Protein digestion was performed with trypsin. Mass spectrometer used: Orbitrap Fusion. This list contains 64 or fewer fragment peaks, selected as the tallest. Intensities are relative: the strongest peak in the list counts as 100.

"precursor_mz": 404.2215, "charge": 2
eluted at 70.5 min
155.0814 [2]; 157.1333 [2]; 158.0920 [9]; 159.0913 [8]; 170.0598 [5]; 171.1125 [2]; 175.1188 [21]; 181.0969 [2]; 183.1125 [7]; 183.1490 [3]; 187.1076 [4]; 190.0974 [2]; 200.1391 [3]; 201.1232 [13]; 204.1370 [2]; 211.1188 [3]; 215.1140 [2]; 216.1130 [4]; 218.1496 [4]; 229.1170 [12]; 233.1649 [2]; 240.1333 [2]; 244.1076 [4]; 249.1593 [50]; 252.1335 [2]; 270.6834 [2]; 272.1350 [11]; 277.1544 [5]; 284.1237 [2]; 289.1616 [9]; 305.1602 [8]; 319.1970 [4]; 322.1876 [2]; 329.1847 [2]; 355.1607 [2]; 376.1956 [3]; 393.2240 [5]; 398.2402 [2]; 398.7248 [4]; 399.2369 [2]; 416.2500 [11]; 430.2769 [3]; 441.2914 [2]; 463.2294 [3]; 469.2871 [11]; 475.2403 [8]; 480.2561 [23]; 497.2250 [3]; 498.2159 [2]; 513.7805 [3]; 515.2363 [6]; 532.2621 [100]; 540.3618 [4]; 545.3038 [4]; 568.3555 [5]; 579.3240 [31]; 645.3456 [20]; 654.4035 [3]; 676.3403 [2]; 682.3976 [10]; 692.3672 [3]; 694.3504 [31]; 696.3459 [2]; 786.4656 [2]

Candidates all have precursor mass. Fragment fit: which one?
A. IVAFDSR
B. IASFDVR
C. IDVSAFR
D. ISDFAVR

C = IDVSAFR.

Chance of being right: 95%
Assignments:
  175.1188 y1
  322.1876 y2
  393.2240 y3
  480.2561 y4
  579.3240 y5
  694.3504 y6
  229.1170 b2
  158.0920 y1-NH3
  305.1602 y2-NH3
  376.1956 y3-NH3
  463.2294 y4-NH3
  676.3403 y6-H2O
  201.1232 a2
Likely also present: YLGWGGR, 2+, precursor 404.71. Ions: b2 277.1544, y3 289.1616, y4 475.2403, y5 532.2621, y6 645.3456